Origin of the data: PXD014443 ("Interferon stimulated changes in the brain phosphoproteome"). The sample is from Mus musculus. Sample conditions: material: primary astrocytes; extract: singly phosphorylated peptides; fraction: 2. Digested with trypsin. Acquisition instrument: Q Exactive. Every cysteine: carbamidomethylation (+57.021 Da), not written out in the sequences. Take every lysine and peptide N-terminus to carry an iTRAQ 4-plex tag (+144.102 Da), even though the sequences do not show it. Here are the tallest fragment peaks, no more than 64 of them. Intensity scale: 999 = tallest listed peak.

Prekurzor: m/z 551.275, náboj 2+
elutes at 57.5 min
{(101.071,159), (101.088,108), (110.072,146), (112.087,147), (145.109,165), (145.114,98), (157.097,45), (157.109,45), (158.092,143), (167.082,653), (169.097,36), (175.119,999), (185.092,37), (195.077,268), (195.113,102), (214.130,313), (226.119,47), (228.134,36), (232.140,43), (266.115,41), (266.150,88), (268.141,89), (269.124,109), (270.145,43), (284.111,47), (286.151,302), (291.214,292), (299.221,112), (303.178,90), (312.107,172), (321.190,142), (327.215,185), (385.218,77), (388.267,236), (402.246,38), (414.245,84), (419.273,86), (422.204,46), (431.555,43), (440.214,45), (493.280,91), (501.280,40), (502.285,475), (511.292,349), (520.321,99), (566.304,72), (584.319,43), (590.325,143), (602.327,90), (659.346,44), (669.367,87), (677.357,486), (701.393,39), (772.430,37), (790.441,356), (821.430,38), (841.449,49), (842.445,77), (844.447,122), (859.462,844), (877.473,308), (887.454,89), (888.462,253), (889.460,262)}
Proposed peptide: S[Phospho]ISSTVQR
Est. probability: 99%
Other contenders: none
Chemical formula: C39[13C]3H77N13[15N]O18P
Monoisotopic mass: 1100.5349 Da
Matched intensity: 42%
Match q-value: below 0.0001
Protein: Inactive rhomboid protein 2 (Rhbdf2, Q80WQ6)
Neutral mass: 1100.535 Da
Assigned peaks: imm Q (101.071), imm R-NH3 (112.087), whole tag (145.109), y1-H2O (157.109), y1-NH3 (158.092), y1 (175.119), a1 (284.111), y2-NH3 (286.151), y2 (303.178), b1 (312.107), b2-H3PO4 (327.215), y3-NH3 (385.218), y3 (402.246), b3-H3PO4 (414.245), b4-H3PO4 (501.280), precursor-H3PO4^2 (502.285), y5 (590.325), b5-H3PO4 (602.327), y6-H2O (659.346), y6 (677.357), b6-H3PO4 (701.393), y7-H2O (772.430), y7 (790.441)